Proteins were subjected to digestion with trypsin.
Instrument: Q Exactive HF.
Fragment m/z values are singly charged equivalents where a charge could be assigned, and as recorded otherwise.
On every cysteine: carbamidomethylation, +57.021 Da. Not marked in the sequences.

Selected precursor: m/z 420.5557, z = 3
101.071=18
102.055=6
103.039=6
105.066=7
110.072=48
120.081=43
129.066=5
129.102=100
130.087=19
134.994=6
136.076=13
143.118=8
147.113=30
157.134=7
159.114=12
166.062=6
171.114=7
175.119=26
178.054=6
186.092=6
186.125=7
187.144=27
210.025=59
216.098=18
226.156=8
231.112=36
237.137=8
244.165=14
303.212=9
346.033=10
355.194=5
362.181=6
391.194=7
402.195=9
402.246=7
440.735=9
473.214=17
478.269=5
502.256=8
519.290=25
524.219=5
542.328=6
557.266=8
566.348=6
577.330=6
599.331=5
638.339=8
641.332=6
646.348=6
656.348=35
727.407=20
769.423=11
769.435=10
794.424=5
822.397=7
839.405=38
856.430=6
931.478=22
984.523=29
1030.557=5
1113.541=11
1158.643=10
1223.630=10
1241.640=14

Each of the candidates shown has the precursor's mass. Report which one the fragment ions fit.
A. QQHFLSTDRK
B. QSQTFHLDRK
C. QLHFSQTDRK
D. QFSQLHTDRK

(D)

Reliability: 0.99
Peak labels:
147.113 y1
303.212 y2
519.290 y4
656.348 y5
769.435 y6
984.523 y8
1113.541 b9
557.266 b9++
129.102 y1-H2O
130.087 y1-NH3
502.256 y4-NH3
638.339 y5-H2O
440.735 y7-NH3++
473.214 b4-H2O
362.181 b6-H2O++
101.071 a1
110.072 H immonium
120.081 F immonium